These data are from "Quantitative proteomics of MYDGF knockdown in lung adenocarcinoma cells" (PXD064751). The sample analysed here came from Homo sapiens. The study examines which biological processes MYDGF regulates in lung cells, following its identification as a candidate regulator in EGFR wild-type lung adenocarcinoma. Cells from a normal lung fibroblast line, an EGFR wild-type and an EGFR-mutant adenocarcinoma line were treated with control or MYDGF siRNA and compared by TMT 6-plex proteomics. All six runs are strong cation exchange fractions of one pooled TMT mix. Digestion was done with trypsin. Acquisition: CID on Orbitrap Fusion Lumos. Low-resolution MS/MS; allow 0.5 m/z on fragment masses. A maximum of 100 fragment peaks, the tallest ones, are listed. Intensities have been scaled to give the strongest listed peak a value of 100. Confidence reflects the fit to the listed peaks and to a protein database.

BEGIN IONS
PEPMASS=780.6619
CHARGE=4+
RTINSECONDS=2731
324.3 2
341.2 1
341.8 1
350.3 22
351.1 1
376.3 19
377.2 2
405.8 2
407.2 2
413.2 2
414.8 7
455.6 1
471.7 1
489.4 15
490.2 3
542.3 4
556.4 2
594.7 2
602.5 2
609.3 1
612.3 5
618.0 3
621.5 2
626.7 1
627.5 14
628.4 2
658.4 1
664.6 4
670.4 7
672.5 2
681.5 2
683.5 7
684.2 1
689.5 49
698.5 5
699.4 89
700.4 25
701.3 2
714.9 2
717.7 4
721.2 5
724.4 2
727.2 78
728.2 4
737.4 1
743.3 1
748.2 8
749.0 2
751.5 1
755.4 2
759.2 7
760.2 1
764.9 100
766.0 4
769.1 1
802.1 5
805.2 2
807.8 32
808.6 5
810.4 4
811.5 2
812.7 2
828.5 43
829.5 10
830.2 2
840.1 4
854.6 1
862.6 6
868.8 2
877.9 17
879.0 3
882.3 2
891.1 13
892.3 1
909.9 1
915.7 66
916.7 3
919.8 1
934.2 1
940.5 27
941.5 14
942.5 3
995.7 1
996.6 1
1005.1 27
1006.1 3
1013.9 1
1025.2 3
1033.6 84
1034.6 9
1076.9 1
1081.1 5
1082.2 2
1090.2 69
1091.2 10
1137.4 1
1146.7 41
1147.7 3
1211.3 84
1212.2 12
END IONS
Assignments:
376.3,y1
489.4,y2
699.4,y4
350.3,y4++
828.5,y5
414.8,y5++
556.4,y8++
670.4,y10++
862.6,b13++
891.1,b14++
940.5,b15++
1005.1,b16++
1033.6,b17++
1090.2,b18++
1146.7,b19++
1211.3,b20++
681.5,y4-H2O
810.4,y5-H2O
377.2,y1 13C
700.4,y4 13C
811.5,y5-H2O 13C
829.5,y5 13C
Putative peptide: [+229.1629]-YDAM[+15.9949]ALGNHEFDNGVEGLIEPLLK[+229.1629] (0.99)
Modifications: a TMT 6/10/11-plex tag on the N-terminus, oxidation on M4 and a TMT 6/10/11-plex tag on K24
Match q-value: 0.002
Source protein: 5'-nucleotidase (NT5E, P21589)
Location: 110-133
Species: Homo sapiens
Observed mass: 3118.618 Da